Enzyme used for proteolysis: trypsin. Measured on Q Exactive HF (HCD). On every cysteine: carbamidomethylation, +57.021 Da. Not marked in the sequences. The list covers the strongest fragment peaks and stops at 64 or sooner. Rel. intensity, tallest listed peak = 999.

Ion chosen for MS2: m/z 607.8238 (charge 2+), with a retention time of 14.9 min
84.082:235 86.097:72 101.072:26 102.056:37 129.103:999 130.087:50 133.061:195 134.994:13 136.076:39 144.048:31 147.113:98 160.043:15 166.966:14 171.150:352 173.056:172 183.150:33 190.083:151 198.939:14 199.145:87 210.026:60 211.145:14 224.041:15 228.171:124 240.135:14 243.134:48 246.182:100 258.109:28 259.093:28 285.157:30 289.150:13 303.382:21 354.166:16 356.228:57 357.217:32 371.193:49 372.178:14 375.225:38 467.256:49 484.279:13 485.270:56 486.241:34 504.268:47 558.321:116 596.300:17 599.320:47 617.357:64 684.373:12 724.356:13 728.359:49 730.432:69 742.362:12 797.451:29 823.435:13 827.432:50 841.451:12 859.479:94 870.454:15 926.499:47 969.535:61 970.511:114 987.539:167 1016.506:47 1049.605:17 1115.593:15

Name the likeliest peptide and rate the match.
1) VVGNDKALEVGN (good)

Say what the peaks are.
imm. K-NH3 84.082, imm. L/I 86.097, imm. E 102.056, y1 133.061, a2 171.150, y2-NH3 173.056, y2 190.083, b2 199.145, a3 228.171, y3 289.150, b6-NH3 596.300, parent-NH3^2 599.320, b7 684.373, b8 797.451, y8-H2O 827.432, b9 926.499, y10 1016.506

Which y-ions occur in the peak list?
y1, y2, y3 and y10.

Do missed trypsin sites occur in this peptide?
1 missed, following K6.

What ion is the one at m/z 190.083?
m/z 190.083 is due to y2, that is, the last 2 residues (GN), charge 1+.